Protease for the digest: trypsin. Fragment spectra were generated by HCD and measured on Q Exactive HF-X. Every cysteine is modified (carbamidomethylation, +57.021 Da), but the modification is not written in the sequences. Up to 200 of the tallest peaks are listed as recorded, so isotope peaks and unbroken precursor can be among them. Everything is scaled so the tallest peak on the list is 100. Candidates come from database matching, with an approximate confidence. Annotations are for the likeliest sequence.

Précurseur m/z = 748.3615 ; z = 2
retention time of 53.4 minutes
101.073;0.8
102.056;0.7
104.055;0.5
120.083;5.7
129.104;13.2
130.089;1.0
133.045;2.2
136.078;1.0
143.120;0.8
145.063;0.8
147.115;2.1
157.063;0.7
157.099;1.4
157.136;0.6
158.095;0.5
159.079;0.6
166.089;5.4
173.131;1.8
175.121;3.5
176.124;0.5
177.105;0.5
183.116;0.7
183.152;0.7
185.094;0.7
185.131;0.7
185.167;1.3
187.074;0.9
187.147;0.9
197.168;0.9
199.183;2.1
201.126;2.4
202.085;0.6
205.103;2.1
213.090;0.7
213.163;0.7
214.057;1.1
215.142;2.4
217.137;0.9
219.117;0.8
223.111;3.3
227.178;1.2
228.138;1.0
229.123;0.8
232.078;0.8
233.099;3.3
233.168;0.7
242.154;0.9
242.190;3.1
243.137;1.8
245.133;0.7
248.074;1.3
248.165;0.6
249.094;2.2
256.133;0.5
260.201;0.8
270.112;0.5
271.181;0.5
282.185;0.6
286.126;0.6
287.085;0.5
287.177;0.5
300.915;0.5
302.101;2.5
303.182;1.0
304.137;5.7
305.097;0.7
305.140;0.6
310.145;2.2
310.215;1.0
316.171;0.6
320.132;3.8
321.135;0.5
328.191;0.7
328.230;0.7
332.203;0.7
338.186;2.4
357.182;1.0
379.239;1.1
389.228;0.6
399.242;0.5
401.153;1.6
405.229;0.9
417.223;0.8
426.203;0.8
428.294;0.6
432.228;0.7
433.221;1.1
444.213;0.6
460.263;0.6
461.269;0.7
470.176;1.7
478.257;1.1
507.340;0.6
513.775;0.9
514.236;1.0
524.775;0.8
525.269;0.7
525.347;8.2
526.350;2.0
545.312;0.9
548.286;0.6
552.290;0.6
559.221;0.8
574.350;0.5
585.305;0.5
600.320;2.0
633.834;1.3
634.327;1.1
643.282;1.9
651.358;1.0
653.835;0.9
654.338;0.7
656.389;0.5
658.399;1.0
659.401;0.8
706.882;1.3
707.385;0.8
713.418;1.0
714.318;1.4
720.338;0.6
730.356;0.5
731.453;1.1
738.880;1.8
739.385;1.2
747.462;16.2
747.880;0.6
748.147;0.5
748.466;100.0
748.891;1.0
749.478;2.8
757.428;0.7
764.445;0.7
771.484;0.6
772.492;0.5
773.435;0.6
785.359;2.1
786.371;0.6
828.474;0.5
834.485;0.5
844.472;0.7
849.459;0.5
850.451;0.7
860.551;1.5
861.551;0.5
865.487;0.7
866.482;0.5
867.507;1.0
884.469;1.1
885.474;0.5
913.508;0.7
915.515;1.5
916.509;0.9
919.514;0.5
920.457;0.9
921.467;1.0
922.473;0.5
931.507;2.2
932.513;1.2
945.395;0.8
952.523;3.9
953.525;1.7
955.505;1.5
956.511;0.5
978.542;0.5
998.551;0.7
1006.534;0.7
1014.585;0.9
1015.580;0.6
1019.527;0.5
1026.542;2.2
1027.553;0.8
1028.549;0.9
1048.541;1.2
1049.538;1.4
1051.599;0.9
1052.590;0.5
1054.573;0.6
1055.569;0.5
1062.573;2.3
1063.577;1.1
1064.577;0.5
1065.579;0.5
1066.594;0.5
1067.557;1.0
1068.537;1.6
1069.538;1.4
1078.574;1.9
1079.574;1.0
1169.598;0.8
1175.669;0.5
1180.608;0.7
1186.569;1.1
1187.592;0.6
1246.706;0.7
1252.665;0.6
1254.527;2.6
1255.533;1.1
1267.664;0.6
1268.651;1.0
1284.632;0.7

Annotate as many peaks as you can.
  166.089 y1
  223.111 y2
  310.145 y3
  470.176 y4
  1254.527 y12
  242.190 b2
  884.469 b8
  955.505 b9
  478.257 b9^2
  1026.542 b10
  513.775 b10^2
  1186.569 b11
  379.239 b4-NH3
  998.551 a10
  102.056 Imm-E
  104.055 Imm-M
  120.083 Imm-F
  133.045 Imm-C(cam)
  885.474 b8 13C
  956.511 b9 13C
  1027.553 b10 13C
  1028.549 b10 13C2
  1255.533 y12 13C

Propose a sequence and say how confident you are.
KIPGMDLEAACSGF, 99%

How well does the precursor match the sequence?
That is an error of +15.9 ppm, since the calculated m/z is 748.3496.

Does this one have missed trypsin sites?
The chain stayed uncut after K1, which makes 1.

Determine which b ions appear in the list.
b2, b8, b9, b10 and b11.